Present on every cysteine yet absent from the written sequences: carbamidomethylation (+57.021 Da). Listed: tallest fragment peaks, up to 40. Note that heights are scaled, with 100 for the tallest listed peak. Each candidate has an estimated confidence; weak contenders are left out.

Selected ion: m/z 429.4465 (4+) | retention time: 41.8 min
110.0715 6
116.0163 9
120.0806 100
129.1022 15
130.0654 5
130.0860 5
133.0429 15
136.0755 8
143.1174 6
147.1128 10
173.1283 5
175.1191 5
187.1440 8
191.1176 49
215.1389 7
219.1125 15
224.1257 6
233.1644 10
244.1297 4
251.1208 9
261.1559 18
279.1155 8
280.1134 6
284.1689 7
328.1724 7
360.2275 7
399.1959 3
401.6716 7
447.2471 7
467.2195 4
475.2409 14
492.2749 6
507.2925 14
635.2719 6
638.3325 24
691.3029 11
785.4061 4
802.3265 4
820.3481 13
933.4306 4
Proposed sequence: NRGFCFLEYEDHK
Estimated confidence: 0.99
Modifications: only the fixed ones; Elemental formula: C76H107N21O23S; Calculated monoisotopic mass: 1713.7569 Da; Intensity explained: 51%; Backbone bonds with an ion: 9 of 12; Measured neutral mass: 1713.757 Da
Peak labels:
| m/z | ion |
|---|---|
| 110.07 | imm. H |
| 120.08 | imm. F |
| 129.10 | y1-H2O |
| 130.09 | y1-NH3 |
| 133.04 | imm. C(cam) |
| 136.08 | imm. Y |
| 147.11 | y1 |
| 284.17 | y2 |
| 328.17 | b3 |
| 399.20 | y3 |
| 401.67 | y6-H2O++ |
| 447.25 | a4 |
| 467.22 | y7++ |
| 475.24 | b4 |
| 635.27 | b5 |
| 691.30 | y5 |
| 820.35 | y6 |
| 933.43 | y7 |

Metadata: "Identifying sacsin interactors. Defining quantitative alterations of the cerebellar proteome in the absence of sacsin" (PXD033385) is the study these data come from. Organisms in this study: Homo sapiens and Mus musculus. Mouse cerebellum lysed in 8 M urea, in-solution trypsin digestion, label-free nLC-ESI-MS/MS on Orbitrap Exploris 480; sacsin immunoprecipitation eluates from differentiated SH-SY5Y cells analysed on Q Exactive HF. The sample: strain: C57BL/6; material: cerebellum; genotype: Sacs knockout; extract: whole tissue lysate (8 M urea); method: Orbitrap Exploris 480. Proteins were digested with trypsin. Spectra were acquired by HCD fragmentation.